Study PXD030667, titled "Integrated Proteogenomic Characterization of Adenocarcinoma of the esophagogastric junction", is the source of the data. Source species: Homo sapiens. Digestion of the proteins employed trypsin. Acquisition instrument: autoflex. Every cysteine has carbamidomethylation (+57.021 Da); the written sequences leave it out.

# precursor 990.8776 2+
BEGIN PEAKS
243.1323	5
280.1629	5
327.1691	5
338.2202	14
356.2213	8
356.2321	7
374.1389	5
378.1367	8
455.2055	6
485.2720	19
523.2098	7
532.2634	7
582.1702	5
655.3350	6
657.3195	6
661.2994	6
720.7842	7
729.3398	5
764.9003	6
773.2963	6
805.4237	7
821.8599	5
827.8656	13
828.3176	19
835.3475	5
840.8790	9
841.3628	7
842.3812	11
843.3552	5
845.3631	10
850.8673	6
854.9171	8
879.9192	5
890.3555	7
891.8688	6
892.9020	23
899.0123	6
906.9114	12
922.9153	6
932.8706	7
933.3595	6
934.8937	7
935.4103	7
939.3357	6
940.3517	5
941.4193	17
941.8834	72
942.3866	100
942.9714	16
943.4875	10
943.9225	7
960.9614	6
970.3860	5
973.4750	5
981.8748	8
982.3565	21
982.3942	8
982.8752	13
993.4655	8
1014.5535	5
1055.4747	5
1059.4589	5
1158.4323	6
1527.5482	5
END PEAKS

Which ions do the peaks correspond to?
532.26 [y4]; 828.32 [y6 +S[+79.9663]E]; 356.23 [b3 +NKL]; 485.27 [b4 +E]; 657.32 [b6 +GD]; 939.34 [b8 +S[+79.9663]D]; 845.36 [y7-98]; 1059.46 [y9-98]; 1527.55 [y13-98]; 338.22 [b3-18]; 841.36 [b8-98]; 1055.47 [b10-98]; 941.88 [precursor-98(2+)]; 981.87 [precursor-18(2+)]; 982.36 [precursor-17(2+)]; 942.39 [precursor-98(2+) isotope]

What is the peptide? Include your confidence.
NKLEGDS[+79.9663]DVDS[+79.9663]ELEDR [0.99]

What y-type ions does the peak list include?
y4 and y6.

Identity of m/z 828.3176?
The identity of the m/z 828.3176 peak is y6: the last 6 residues (SELEDR), charge 1+.